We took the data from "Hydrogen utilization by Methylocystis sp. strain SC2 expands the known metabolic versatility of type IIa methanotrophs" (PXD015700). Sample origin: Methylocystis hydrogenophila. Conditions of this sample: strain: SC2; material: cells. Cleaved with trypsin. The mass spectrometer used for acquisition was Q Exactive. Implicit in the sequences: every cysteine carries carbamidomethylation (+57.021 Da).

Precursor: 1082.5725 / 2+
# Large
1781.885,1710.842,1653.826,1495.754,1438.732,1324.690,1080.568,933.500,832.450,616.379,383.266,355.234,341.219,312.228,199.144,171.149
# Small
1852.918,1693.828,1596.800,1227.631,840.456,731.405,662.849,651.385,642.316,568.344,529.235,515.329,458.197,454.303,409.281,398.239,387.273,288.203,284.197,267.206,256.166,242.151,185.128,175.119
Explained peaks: 1324.690 y12; 1710.842 y17; 933.500 y9; 199.144 b2; 1495.754 y14; 1080.568 y10; 616.379 y6; 312.228 b3; 1781.885 y18; 383.266 b4; 1653.826 y16; 355.234 internal VIAA; 1438.732 y13; 171.149 a2; 341.219 internal GAVL; 832.450 y8; 1852.918 y19; 1596.800 y15; 454.303 b5; 175.119 y1; 731.405 y7; 284.197 internal VIA; 515.329 y5; 1227.631 y11; 288.203 y2; 662.849 y12++; 840.456 b10; 387.273 y3; 185.128 internal IA; 1693.828 y17-NH3; 256.166 internal IAA; 651.385 b8-H2O; 568.344 b7
Likeliest peptide: VVIAAGGTGNPFFTTDTGAVLR
Reliability: near certain
Other contenders: -
Mods: none; Elemental formula: C97H154N26O30; Share of listed intensity explained: 94%; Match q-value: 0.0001